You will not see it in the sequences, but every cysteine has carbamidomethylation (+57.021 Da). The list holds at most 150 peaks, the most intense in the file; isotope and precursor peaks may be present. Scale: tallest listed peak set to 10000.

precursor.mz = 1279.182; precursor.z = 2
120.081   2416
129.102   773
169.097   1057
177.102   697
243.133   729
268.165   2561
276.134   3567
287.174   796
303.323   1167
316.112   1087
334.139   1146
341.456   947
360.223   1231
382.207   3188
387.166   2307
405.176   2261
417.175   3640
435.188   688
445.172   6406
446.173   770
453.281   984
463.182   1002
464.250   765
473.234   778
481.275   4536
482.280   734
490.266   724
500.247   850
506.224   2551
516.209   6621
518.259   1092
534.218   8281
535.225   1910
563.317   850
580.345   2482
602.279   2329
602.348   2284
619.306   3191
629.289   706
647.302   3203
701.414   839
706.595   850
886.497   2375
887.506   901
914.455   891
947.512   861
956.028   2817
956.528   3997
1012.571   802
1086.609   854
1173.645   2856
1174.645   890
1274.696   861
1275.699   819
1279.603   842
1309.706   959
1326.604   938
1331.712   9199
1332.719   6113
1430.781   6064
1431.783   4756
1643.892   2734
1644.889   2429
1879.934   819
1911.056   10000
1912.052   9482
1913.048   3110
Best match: unknown
Measured neutral mass: 2556.349 Da

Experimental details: Recorded for this sample: organism: microbial mat metagenome (Epsilon- and Gammaproteobacteria); material: filamentous microbial biofilm; setting: shallow-water marine gas vent, about 3 m depth; extract: total protein, Laemmli buffer and urea, in-gel trypsin digest; method: label-free nanoLC-MS/MS, C18, Q Exactive HF, data-dependent acquisition. The peptides result from digestion with trypsin.